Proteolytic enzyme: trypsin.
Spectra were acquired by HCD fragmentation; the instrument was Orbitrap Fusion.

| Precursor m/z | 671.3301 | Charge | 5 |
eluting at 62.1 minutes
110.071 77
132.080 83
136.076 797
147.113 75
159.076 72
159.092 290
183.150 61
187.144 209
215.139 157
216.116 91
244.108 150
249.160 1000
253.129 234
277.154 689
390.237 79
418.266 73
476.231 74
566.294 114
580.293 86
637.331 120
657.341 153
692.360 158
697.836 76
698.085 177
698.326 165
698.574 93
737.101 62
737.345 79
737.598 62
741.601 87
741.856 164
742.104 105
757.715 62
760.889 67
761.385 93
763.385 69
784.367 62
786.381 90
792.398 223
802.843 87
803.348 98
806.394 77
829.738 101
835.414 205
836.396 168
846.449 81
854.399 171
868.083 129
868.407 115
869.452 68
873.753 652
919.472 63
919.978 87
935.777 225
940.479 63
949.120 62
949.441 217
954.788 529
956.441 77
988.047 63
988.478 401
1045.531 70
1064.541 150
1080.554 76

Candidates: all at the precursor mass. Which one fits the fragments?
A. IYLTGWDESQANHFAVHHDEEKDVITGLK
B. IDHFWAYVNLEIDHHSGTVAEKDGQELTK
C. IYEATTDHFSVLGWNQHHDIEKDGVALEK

Result: A, IYLTGWDESQANHFAVHHDEEKDVITGLK.

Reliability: 99%
Peak identities:
110.07  immonium H
136.08  immonium Y
147.11  y1+
159.08  int TG
159.09  immonium W
187.14  int LT-CO
215.14  int LT
244.11  int GW
249.16  a2+
277.15  b2+
390.24  b3+
418.27  y4+
692.36  y12++
760.89  y13++
761.39  y13++ iso1
763.39  y20+++
792.40  y21+++
835.41  y22+++
873.75  y23+++
919.47  y16++
919.98  y16++ iso1
935.78  y24+++
954.79  y25+++
988.48  y26+++
1080.55  y19++